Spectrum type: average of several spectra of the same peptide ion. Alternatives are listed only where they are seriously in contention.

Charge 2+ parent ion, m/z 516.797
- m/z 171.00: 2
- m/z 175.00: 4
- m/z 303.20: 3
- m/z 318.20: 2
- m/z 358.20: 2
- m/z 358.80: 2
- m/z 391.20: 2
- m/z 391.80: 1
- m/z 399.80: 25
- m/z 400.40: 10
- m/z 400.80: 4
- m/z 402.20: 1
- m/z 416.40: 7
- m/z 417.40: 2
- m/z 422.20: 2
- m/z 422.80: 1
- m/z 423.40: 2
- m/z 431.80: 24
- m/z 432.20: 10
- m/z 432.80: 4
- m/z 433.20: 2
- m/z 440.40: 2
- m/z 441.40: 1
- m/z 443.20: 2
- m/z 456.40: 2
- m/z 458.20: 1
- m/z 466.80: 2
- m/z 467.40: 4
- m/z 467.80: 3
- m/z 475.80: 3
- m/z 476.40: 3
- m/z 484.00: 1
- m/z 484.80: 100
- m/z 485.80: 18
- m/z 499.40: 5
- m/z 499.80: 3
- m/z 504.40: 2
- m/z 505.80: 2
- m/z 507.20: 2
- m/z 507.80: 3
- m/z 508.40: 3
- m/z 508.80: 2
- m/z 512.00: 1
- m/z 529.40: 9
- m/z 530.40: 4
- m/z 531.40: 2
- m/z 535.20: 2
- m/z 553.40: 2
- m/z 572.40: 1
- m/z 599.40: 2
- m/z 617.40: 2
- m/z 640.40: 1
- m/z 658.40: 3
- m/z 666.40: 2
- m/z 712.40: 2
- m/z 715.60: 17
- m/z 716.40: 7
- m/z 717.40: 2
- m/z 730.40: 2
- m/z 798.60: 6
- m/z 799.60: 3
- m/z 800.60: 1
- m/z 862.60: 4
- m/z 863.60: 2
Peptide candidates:
* GLM(ox)GEIIKR: almost certain
PTMs: oxidation on M3
Molecular formula: C44H81N13O13S
Theoretical neutral mass: 1031.5798 Da
Fragment annotation: 175.00 (y1) | 303.20 (y2) | 416.40 (y3) | 417.40 (y3 isotope) | 431.80 (y7^2) | 507.80 (parent-18^2) | 529.40 (y4) | 530.40 (y4 isotope) | 658.40 (y5) | 715.60 (y6) | 716.40 (y6 isotope) | 862.60 (y7) | 863.60 (y7 isotope)

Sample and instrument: The sample was sourced from Danio rerio. How were the ions fragmented? By CID. Low-resolution MS/MS; allow 0.5 m/z on fragment masses.